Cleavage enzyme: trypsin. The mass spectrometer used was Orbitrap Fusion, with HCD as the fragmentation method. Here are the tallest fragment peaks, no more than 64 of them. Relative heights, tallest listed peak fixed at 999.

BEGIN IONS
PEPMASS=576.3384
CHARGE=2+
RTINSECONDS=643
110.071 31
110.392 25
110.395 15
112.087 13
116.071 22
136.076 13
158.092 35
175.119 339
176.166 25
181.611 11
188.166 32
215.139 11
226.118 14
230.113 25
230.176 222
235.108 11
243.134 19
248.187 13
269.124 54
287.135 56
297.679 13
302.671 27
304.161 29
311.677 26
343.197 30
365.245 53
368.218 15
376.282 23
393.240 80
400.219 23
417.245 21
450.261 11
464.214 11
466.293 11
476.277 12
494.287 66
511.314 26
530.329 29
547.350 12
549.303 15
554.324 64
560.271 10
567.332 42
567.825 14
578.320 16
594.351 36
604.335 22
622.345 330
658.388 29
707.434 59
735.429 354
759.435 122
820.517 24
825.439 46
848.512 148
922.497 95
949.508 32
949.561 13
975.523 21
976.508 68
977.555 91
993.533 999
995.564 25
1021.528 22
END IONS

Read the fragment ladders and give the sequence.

The 2+ precursor at m/z 576.3384 corresponds to a neutral mass of 1150.662 Da.

Start at 19.018 (water plus a proton) and follow the y series from the C-terminus:
y1 175.119: +156.101 = R
y2 304.161: +129.042 = E
y3 417.245: +113.084 = L/I
y4 530.329: +113.084 = L/I
y5 658.388: +128.059 = Q
y6 759.435: +101.047 = T
Beyond the last y ion, up to the whole peptide (MH+): 392.23 = Y with the terminal +229.16

b-ion ladder, read starting at the N-terminus, from a single proton (1.007):
b1 393.240: +392.233 = Y with the terminal +229.16
b2 494.287: +101.047 = T
b3 622.345: +128.058 = Q
b4 735.429: +113.084 = L/I
b5 848.512: +113.083 = L/I
b6 977.555: +129.043 = E
MH+ - H2O - last b ion: 156.10 = R

So the match is [+229.1629]-YTQLIER, and its mass works out to 1150.655 Da. The ladders do not distinguish L from I.

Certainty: confident
Assigned peaks:
  112.09 immonium R-NH3
  136.08 immonium Y
  158.09 y(1)-NH3
  175.12 y(1)
  215.14 internal-IE-CO
  230.11 internal-TQ
  243.13 internal-IE
  287.14 y(2)-NH3
  304.16 y(2)
  343.20 internal-TQL
  365.25 a(1)
  393.24 b(1)
  400.22 y(3)-NH3
  417.25 y(3)
  466.29 a(2)
  476.28 b(2)-H2O
  494.29 b(2)
  530.33 y(4)
  567.33 p-H2O 2+
  567.83 p-NH3 2+
  594.35 a(3)
  604.34 b(3)-H2O
  622.35 b(3)
  658.39 y(5)
  707.43 a(4)
  735.43 b(4)
  759.44 y(6)
  820.52 a(5)
  848.51 b(5)
  949.56 a(6)
  977.56 b(6)